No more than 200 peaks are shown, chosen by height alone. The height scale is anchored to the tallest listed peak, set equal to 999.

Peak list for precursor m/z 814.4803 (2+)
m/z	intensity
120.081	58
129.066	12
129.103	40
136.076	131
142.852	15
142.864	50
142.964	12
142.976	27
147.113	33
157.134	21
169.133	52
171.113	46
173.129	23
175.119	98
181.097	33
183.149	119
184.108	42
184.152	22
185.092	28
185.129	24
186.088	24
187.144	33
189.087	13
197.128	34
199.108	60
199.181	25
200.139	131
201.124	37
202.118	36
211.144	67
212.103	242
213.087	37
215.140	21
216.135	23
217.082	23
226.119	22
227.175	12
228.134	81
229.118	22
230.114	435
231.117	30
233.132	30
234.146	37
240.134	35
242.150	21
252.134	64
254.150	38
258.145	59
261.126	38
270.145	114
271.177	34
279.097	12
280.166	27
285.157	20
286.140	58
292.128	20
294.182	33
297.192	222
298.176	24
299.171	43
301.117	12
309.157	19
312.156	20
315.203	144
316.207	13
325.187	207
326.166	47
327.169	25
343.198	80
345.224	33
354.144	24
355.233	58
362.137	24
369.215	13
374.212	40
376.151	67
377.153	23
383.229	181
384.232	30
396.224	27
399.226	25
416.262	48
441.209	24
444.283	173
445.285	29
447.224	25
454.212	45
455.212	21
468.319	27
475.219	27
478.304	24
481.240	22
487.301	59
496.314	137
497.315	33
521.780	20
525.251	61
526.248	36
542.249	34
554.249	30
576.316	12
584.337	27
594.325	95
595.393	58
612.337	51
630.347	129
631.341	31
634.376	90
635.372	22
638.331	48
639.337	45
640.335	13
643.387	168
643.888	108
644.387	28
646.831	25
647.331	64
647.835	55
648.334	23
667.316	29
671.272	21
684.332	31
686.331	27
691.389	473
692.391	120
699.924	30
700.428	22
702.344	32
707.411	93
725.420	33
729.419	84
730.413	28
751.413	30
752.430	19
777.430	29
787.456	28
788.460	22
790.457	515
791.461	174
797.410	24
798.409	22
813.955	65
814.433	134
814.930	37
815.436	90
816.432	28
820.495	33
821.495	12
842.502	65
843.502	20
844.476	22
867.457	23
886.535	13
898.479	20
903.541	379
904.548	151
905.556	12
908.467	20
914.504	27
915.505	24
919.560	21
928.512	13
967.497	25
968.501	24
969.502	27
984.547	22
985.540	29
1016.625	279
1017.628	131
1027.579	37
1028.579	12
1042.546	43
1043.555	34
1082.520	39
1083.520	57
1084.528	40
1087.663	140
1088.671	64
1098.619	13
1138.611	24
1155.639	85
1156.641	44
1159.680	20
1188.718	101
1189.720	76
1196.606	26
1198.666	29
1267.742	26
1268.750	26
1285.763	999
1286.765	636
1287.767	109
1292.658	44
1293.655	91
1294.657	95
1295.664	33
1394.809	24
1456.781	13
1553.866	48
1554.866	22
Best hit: AGTLPTALIVGFAAAVR (high, 99%)
Chemical formula: C75H126N20O20 | Error: +0.2 ppm | Backbone bonds with an ion: 13 of 16 | Measured neutral mass: 1626.946 Da | Order taken from the database: A1-G2, G11-F12, A15-V16
Fragment annotation: 120.081 [Imm-F], 129.066 [b2], 157.134 [internal AL-CO], 171.113 [internal AV], 175.119 [y1], 181.097 [internal PT-H2O], 183.149 [internal LP-CO], 184.152 [internal LP-CO 13C], 185.129 [internal AL], 187.144 [internal TL-CO], 197.128 [internal TL-H2O], 199.108 [internal PT], 199.181 [internal LI-CO], 202.118 [a3], 211.144 [internal LP], 212.103 [b3-H2O], 215.140 [internal TL], 227.175 [internal LI], 230.114 [b3], 231.117 [b3 13C], 242.150 [internal AAV], 252.134 [internal PTA-H2O], 270.145 [internal PTA], 315.203 [a4], 316.207 [a4 13C], 325.187 [b4-H2O], 343.198 [b4], 345.224 [y3], 369.215 [internal GTLP], 383.229 [internal LPTA], 384.232 [internal LPTA 13C], 416.262 [y4], 487.301 [y5], 496.314 [internal PTALI], 497.315 [internal PTALI 13C], 584.337 [a7], 594.325 [b7-H2O], 612.337 [b7], 643.387 [y13(2+)], 643.888 [y13(2+) 13C], 644.387 [y13(2+) 13C2], 691.389 [y7], 692.391 [y7 13C], 699.924 [y14(2+)], 700.428 [y14(2+) 13C], 707.411 [b8-H2O], 725.420 [b8], 790.457 [y8], 791.461 [y8 13C], 820.495 [b9-H2O], 821.495 [b9-H2O 13C], 903.541 [y9], 904.548 [y9 13C], 905.556 [y9 13C2], 919.560 [b10-H2O], 1016.625 [y10], 1017.628 [y10 13C], 1087.663 [y11], 1088.671 [y11 13C], 1188.718 [y12], 1189.720 [y12 13C], 1267.742 [y13-H2O], 1268.750 [y13-H2O 13C], 1285.763 [y13], 1286.765 [y13 13C], 1287.767 [y13 13C2]

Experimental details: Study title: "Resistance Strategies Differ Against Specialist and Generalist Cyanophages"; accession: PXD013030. Digestion of the proteins employed trypsin. Data were collected with HCD fragmentation on Q Exactive.